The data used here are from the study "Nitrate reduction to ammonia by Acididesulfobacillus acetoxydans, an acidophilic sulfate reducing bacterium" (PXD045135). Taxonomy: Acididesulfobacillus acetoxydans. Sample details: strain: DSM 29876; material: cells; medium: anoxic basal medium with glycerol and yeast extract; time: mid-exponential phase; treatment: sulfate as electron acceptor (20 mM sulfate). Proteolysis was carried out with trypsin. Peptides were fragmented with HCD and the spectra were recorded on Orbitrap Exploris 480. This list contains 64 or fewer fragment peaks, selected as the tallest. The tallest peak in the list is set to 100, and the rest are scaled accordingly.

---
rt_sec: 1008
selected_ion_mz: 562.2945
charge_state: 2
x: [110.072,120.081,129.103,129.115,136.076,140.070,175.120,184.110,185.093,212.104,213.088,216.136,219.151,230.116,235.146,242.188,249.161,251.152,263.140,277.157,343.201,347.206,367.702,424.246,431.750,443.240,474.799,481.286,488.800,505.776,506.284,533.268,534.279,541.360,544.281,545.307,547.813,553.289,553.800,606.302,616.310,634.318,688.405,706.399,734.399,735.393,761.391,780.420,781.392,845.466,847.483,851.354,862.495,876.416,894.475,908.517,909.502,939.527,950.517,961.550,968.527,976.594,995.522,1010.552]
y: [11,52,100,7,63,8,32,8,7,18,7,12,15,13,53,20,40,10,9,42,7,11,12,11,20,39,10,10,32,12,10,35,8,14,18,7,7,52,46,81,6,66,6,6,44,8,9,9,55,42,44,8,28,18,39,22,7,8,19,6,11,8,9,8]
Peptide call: QTLFTGEATR (0.99)
Theoretical neutral mass: 1122.5669 Da
Error: +6.7 ppm
Matched intensity: 28%
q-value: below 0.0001
Protein's organism: Acididesulfobacillus acetoxydans
Precursor neutral mass: 1122.574 Da
Order not fixed by the main ion series: G6-E7, A8-T9
Matched peaks:
ion	m/z
y6	634.318
y7	781.392
precursor-H2O(2+)	553.289
imm. F	120.081
y8	894.475
y5	533.268
y1	175.120
b2-H2O	212.104
b2	230.116
y3	347.206
y9	995.522
b2-NH3	213.088
imm. R	129.115
b3	343.201
y6-H2O	616.310
Further peaks fit a co-eluting peptide: LYLKYGPNR, charge 2, m/z 562.32; its peaks: b2 277.157, y4 443.240, y5 606.302, y6 734.399, y7 847.483, y8 1010.552